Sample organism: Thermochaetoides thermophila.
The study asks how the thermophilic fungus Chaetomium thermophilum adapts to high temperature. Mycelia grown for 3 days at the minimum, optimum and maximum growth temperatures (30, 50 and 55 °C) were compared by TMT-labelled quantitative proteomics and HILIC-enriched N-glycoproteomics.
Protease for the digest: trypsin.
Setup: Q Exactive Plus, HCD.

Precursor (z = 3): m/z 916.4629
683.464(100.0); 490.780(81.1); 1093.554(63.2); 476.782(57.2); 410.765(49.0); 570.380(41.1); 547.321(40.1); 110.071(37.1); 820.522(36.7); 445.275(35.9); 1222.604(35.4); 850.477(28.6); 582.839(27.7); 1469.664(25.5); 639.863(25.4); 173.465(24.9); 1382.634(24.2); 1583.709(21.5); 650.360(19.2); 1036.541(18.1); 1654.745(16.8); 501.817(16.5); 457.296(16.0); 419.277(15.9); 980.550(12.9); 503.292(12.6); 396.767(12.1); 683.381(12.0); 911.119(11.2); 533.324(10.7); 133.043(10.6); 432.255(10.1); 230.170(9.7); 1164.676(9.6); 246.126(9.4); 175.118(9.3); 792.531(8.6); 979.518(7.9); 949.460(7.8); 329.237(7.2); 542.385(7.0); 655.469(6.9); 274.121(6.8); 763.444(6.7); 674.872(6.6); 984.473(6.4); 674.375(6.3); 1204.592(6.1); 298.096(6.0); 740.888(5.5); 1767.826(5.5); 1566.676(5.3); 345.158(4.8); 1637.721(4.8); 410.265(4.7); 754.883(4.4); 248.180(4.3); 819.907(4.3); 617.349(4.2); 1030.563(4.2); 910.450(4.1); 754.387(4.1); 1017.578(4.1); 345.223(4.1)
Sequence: [TMT6plex]-VQLLHC[Carbamidomethyl]LANSC[Carbamidomethyl]EGGESLFASGIR, 0.99
PTMs: a TMT 6/10/11-plex tag on the N-terminus, carbamidomethylation on C6 and carbamidomethylation on C11; Formula: C114[13C]4H192N33[15N]O37S2; Protein's organism: Chaetomium thermophilum; Precursor neutral mass: 2746.367 Da; Order taken from the database: G21-I22
Ion assignments: imm H at 110.071, imm C(cam) at 133.043, y1 at 175.118, intact tag at 230.170, internal C[Carbamidomethyl]L-CO at 246.126, internal C[Carbamidomethyl]L at 274.121, internal HC[Carbamidomethyl] at 298.096, b1 at 329.237, internal C[Carbamidomethyl]LA at 345.158, y3 at 345.223, b5 2+ at 410.765, y4 at 432.255, b2 at 457.296, b6 2+ at 490.780, y5 at 503.292, a3 at 542.385, b7 2+ at 547.321, b3 at 570.380, b8 2+ at 582.839, b9 2+ at 639.863, y6 at 650.360, a4 at 655.469, b10-H2O 2+ at 674.375, b10-H2O 2+ isotope at 674.872, b10 2+ at 683.381, b4 at 683.464, b11-H2O 2+ at 754.387, b11-NH3 2+ at 754.883, y7 at 763.444, a5 at 792.531, b5 at 820.522, y8 at 850.477, b15 2+ at 949.460, y9 at 979.518, b6 at 980.550, y10 at 1036.541, y11 at 1093.554, b8 at 1164.676, y12-H2O at 1204.592, y12 at 1222.604, y13 at 1382.634, y14 at 1469.664, y15-NH3 at 1566.676, y15 at 1583.709, y16-NH3 at 1637.721, y16 at 1654.745, y17 at 1767.826